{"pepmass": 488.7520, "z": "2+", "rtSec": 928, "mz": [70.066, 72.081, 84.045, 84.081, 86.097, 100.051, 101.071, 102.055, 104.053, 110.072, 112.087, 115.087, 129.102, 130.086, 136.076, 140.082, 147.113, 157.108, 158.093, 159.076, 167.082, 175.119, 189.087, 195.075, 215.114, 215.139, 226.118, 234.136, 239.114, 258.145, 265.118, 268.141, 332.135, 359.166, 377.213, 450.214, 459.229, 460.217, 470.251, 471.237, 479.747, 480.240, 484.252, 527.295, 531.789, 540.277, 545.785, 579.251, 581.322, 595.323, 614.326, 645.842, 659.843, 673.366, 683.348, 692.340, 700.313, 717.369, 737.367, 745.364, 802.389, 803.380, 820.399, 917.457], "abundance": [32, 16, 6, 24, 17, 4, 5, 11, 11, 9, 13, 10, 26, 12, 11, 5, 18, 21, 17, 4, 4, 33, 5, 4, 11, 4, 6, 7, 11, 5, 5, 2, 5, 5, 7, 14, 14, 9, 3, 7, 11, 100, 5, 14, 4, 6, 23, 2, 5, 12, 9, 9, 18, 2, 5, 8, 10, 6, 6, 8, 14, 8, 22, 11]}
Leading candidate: RQLESMGR
Estimated probability: 99%
Elemental formula: C38H69N15O13S; Error: -2.6 ppm; Matched intensity: 48%; Cleavages seen: 7 of 7; Observed mass: 975.489 Da; Stretches of unproven order: none
Identified fragments:
- imm. E-H2O, 84.05
- imm. L/I, 86.10
- imm. Q, 101.07
- imm. E, 102.06
- imm. M, 104.05
- imm. R-NH3, 112.09
- y1-H2O+, 157.11
- y1-NH3+, 158.09
- y1+, 175.12
- y2-NH3+, 215.11
- b2-NH3+, 268.14
- y4+, 450.21
- p-H2O++, 479.75
- p-NH3++, 480.24
- b4+, 527.30
- y5+, 579.25
- b5+, 614.33
- y6+, 692.34
- a6+, 717.37
- b6+, 745.36
- b7+, 802.39
- y7+, 820.40

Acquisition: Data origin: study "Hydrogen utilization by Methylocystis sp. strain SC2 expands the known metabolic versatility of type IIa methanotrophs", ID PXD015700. The sample under study is from Methylocystis hydrogenophila. Recorded for this sample: strain: SC2; material: cells. Peptides were generated by digestion with trypsin. The instrument in this experiment was Q Exactive.